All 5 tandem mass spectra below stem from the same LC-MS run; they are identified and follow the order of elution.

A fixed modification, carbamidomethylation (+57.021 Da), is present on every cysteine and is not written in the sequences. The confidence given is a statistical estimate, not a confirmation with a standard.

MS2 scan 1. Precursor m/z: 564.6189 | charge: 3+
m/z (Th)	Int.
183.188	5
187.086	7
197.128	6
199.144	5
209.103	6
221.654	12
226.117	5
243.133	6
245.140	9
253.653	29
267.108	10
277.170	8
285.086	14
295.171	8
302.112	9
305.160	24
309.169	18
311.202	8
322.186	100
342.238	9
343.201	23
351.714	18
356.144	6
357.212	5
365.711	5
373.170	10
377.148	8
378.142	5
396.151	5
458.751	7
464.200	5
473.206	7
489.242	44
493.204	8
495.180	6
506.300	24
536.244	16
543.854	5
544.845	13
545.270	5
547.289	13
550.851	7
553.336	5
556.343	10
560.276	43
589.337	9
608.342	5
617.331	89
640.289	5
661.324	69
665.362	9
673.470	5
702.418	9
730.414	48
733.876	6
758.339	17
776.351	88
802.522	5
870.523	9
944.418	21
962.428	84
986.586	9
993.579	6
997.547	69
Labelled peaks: y4 489.242; y5 +A 560.276; y6 +T 661.324; y7 +D 776.351; y8 +W 962.428; b6 730.414; b6^2 365.711; b7^2 +W 458.751; y7-18 758.339; y8-18 944.418; y8-17^2 473.206
What it could be: {"KVKM(+15.99)QVWDTAGQER": "fairly high, 90%"}

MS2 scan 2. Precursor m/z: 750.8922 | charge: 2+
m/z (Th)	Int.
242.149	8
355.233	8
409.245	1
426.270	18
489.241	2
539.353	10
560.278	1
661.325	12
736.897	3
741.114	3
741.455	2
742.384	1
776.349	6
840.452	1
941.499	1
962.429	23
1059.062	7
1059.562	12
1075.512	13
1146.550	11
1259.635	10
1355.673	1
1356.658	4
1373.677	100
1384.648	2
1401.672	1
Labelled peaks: y4 489.241; y5 +A 560.278; y6 +T 661.325; y7 +D 776.349; y8 +W 962.429; y9 +I 1075.512; y10 +A 1146.550; y11 +L 1259.635; b2 +(+42.01)-AK 242.149; b3 +L 355.233; b4 +A 426.270; b5 +I 539.353; b7 +WD 840.452; b8 +T 941.499; b4-17 409.245; precursor-17^2 742.384
What it could be: {"(+42.01)-AKLAIWDTAGQER": "high, 99%"}

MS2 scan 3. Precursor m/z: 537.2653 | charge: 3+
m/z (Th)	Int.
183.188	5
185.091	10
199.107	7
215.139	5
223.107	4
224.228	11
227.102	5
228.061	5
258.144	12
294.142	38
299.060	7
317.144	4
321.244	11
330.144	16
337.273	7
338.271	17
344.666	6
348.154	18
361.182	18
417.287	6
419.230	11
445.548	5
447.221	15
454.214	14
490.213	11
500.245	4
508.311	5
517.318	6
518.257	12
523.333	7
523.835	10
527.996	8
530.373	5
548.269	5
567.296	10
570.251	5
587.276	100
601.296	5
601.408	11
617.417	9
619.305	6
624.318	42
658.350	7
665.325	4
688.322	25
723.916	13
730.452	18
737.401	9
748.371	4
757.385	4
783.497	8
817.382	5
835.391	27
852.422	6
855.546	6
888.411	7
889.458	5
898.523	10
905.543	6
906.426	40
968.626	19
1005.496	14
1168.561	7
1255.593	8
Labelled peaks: y3 +GER 361.182; y5 +PE 587.276; y5^2 294.142; y6 +T 688.322; y6^2 344.666; y7 +F 835.391; y8 +A 906.426; y9 +V 1005.496; y10 +Y 1168.561; y11 +S 1255.593; b2 +(+43.01)-IT 258.144; y5-17 570.251; y7-18 817.382; y8-18 888.411; b7-18 757.385; internal PS 185.091; internal TP 199.107; internal PE 227.102; internal PSY-18 330.144; internal PSY 348.154; internal VAFT 419.230; internal PSYV 447.221; internal PSYVA 518.257; internal PSYVAF 665.325
What it could be: {"(+43.01)-ITPSYVAFTPEGER": "high, 99%"}

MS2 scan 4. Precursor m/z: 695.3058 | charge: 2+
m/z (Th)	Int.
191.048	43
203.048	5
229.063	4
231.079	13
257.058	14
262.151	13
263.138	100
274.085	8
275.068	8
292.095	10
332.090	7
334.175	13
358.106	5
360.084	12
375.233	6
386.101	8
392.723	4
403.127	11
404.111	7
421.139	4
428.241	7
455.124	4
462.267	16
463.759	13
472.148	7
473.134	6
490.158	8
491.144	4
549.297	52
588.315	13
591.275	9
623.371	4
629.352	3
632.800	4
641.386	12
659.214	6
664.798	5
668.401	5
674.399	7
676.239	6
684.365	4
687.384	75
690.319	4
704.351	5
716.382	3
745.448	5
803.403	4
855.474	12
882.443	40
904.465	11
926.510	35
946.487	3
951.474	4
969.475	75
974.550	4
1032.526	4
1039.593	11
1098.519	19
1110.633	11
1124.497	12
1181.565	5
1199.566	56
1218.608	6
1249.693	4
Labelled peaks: y2 +SR 262.151; y3 +L 375.233; y4 +S 462.267; y5 +S 549.297; y7 +WF 882.443; y8 +S 969.475; y9 +E 1098.519; y10 +T 1199.566; b1 +(+43.01)-M(+15.99) 191.048; b2 +T 292.095; b3 +E 421.139; y8-18 951.474; y10-18 1181.565; y10-18^2 591.275; b2-18 274.085; b3-18 403.127; b4-18 490.158; b5-18 676.239
What it could be: {"(+43.01)-M(+15.99)TESWFSSLSR": "high, 99%"}

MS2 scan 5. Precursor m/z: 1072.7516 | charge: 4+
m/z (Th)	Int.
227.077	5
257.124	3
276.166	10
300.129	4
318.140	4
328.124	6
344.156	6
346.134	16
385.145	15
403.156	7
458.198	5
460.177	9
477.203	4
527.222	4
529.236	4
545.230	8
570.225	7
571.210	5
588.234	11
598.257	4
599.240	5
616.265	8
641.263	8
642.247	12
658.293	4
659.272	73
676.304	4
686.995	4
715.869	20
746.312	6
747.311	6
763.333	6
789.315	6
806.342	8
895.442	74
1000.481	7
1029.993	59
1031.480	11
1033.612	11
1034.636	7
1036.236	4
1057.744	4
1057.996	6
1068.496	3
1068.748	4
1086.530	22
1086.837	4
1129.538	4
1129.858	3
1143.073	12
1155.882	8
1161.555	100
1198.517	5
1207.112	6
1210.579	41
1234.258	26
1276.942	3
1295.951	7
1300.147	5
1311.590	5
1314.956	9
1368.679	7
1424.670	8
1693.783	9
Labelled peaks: y2 +TR 276.166; y13^2 715.869; y16^2 +PFD 895.442; y19^2 +PGD 1029.993; y19^3 686.995; y20^2 +L 1086.530; y21^2 +I 1143.073; y22^2 +Q 1207.112; y23^2 +W 1300.147; y24^2 +H 1368.679; y30^3 1161.555; y31^3 +F 1210.579; y32^3 +A 1234.258; y33^3 +Q 1276.942; y34^3 +G 1295.951; y35^3 +G 1314.956; b3 +(+43.01)-SNT 346.134; b4 +G 403.156; b5 +G 460.177; b6 +Q 588.234; b7 +A 659.272; b8 +F 806.342; b2-18 227.077; b3-18 328.124; b4-18 385.145; b6-18 570.225; b6-17 571.210; b7-18 641.263; b7-17 642.247; b8-17 789.315; a3 318.140; precursor-17^4 1068.496; internal GQA 257.124; internal TGGQ 344.156; internal PQCVFD 747.311; precursor-17^4 iso1 1068.748
What it could be: {"(+43.01)-SNTGGQAFPQCVFDHWQILPGDPFDNSSRPSQVVAETR": "fairly high, 90%"}

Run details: The sample comes from Homo sapiens. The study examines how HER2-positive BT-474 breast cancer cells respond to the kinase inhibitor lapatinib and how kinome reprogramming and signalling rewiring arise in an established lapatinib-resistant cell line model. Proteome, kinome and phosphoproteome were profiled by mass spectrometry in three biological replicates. Proteins were cut into peptides with trypsin. Dissociation method: HCD.